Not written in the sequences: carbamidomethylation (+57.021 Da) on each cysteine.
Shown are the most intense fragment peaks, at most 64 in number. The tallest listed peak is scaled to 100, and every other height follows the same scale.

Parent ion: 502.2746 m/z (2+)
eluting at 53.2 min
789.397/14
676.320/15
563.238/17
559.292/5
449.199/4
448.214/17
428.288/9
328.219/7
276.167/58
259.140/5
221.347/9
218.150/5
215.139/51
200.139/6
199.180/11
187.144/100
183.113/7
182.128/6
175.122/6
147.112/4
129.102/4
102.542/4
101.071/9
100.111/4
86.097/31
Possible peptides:
#1 TLLIDGDTR (confidence 0.50)
#2 TLLLDGDTR (confidence 0.50)
The sequence fits with Ile and with Leu.
Peaks accounted for (first sequence):
187.144 → a2
276.167 → y2
215.139 → b2
86.097 → imm. L/I
563.238 → y5
448.214 → y4
676.320 → y6
789.397 → y7
328.219 → b3
175.122 → y1
259.140 → y2-NH3

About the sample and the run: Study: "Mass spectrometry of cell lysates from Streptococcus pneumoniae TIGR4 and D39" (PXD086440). Species in the dataset: Streptococcus pneumoniae TIGR4 and Streptococcus pneumoniae D39. The protease used was trypsin. Data acquired on Q Exactive HF.